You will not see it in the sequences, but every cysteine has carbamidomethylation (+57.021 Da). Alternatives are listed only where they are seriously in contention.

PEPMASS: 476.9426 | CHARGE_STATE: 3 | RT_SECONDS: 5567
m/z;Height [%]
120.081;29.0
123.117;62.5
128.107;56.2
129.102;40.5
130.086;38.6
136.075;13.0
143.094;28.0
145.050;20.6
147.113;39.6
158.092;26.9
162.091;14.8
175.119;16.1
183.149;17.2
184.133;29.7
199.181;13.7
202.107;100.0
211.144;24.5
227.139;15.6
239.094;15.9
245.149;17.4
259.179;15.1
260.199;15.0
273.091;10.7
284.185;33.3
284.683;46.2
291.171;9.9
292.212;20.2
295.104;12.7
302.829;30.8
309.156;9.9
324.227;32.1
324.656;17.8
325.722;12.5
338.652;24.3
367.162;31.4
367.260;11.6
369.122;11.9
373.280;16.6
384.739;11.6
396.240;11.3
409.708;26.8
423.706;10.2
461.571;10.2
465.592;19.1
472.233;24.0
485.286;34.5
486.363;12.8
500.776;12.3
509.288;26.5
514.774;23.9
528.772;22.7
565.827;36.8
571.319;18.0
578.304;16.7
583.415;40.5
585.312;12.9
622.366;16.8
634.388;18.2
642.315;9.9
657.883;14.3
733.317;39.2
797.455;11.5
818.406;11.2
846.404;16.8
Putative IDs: {"NALLPEGIPLLLK with a calcium ion in place of two protons (+37.947 Da) (unlocalised)": 0.90}
Protein: Microsomal triglyceride transfer protein large subunit (Mttp, O08601); Position in protein: 479-491; Observed mass: 1427.806 Da
Peak annotations:
ion	m/z
y1+	147.11
y2+	260.20
y3+	373.28
y4+	486.36
y5+	583.42
y5++	292.21
y9++	509.29
y10++	565.83
y11++	622.37
y12++	657.88
b7+	733.32
b8+	846.40
y1-H2O+	129.10
y1-NH3+	130.09
y9-NH3++	500.78
a2+	158.09
a8+	818.41
internal LLP	324.23

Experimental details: Taxonomy: Mus musculus. Sample conditions: strain: C57BL/6; material: jejunum enterocytes. Enzyme used for proteolysis: trypsin. The method of fragmentation was HCD.